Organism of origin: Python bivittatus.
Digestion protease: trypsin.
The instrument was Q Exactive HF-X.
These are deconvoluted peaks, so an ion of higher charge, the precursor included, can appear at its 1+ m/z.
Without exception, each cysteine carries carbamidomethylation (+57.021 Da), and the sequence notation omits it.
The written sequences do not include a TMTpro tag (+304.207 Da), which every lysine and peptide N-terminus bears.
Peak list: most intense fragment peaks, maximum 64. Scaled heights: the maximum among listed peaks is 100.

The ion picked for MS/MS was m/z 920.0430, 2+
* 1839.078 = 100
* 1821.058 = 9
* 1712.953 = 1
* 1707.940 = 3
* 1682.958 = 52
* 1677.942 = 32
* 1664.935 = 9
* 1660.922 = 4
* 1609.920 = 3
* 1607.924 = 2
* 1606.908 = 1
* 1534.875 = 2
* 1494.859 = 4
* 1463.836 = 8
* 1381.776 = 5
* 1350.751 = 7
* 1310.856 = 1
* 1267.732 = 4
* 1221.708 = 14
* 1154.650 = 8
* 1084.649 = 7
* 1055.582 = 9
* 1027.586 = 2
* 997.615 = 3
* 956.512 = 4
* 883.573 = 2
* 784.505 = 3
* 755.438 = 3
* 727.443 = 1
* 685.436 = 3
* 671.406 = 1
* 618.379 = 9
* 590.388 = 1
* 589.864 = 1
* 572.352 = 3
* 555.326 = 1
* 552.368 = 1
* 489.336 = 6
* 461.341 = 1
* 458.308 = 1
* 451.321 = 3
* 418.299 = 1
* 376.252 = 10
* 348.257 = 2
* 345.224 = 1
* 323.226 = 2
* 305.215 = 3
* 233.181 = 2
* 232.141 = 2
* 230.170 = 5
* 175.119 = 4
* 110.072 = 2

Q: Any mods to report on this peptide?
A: None.

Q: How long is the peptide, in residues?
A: 14 amino acid residues.

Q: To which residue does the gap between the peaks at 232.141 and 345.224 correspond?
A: The two peaks differ by 113.083; this matches leucine or isoleucine (L/I), residue mass 113.084.

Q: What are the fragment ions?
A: y(1) +R = 175.119, y(2) +G = 232.141, y(3) +I = 345.224, y(4) +L = 458.308, y(5) +N = 572.352, y(6) +I = 685.436, y(7) +V = 784.505, y(8) +V = 883.573, y(9) +N = 997.615, y(10) +S = 1084.649, y(11) +H = 1221.708, y(12) +E = 1350.751, y(13) +L = 1463.836, b(1) +A = 376.252, b(2) +L = 489.336, b(3) +E = 618.379, b(4) +H = 755.438, b(6) +SN = 956.512, b(7) +V = 1055.582, b(8) +V = 1154.650, b(9) +I = 1267.732, b(10) +N = 1381.776, b(11) +L = 1494.859, y(5)-NH3 = 555.326, a(1) = 348.257, a(2) = 461.341, a(3) = 590.388, a(4) = 727.443, a(7) = 1027.586, precursor = 1839.078, imm. H = 110.072, tag ion = 305.215

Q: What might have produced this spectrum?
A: ALEHSNVVINLIGR
Match probability: 99%